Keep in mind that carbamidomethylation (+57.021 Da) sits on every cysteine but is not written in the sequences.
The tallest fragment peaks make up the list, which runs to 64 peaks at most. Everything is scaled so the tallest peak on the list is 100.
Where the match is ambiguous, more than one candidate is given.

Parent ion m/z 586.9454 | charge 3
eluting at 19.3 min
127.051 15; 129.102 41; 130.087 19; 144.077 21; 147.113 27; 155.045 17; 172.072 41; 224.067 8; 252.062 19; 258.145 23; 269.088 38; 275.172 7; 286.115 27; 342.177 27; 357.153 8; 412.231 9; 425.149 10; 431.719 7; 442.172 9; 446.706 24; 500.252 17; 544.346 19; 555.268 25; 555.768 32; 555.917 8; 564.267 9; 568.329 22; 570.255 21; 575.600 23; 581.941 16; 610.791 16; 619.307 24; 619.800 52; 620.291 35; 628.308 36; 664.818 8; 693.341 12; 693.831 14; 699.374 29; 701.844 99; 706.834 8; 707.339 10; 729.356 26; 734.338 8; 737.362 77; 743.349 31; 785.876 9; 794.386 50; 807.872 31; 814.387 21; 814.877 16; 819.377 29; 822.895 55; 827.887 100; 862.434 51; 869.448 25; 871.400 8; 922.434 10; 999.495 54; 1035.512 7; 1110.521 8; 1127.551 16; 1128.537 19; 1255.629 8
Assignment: NGNAFQQHYMRHQK
Chance of being right: 99%
Modifications: none; Molecular formula: C75H111N27O21S; Precursor error: -1.4 ppm; Share of listed intensity explained: 58%; Bond coverage: 13 of 13; Protein: Pogo transposable element with ZNF domain (POGZ, Q7Z3K3); Position in protein: 630-643; Neutral mass: 1757.814 Da; Residues the ladder does not order: none
Fragment annotation:
127.051 15 = ?; 129.102 41 = y1-H2O; 130.087 19 = y1-NH3; 144.077 21 = a2; 147.113 27 = y1; 155.045 17 = b2-NH3; 172.072 41 = b2; 224.067 8 = ?; 252.062 19 = ?; 258.145 23 = y2-NH3; 269.088 38 = b3-NH3; 275.172 7 = y2; 286.115 27 = b3; 342.177 27 = ?; 357.153 8 = b4; 412.231 9 = y3; 425.149 10 = ?; 431.719 7 = y6++; 442.172 9 = ?; 446.706 24 = ?; 500.252 17 = y7++; 544.346 19 = ?; 555.268 25 = ?; 555.768 32 = y8-NH3++; 555.917 8 = ?; 564.267 9 = ?; 568.329 22 = y4; 570.255 21 = ?; 575.600 23 = ?; 581.941 16 = ?; 610.791 16 = ?; 619.307 24 = ?; 619.800 52 = y9-NH3++; 620.291 35 = ?; 628.308 36 = y9++; 664.818 8 = ?; 693.341 12 = ?; 693.831 14 = ?; 699.374 29 = y5; 701.844 99 = y10++; 706.834 8 = ?; 707.339 10 = ?; 729.356 26 = ?; 734.338 8 = ?; 737.362 77 = y11++; 743.349 31 = ?; 785.876 9 = y12-NH3++; 794.386 50 = y12++; 807.872 31 = ?; 814.387 21 = y13-NH3++; 814.877 16 = ?; 819.377 29 = ?; 822.895 55 = y13++; 827.887 100 = ?; 862.434 51 = y6; 869.448 25 = ?; 871.400 8 = ?; 922.434 10 = ?; 999.495 54 = y7; 1035.512 7 = ?; 1110.521 8 = y8-NH3; 1127.551 16 = y8; 1128.537 19 = ?; 1255.629 8 = ?

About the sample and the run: Taxonomy: Homo sapiens. Sample details: strain: U2OS; treatment: untreated; time: 0 h; extract: His10-SUMO-2 conjugate purification (denaturing). Enzymatic digestion was performed using trypsin. The experiment used HCD for fragmentation.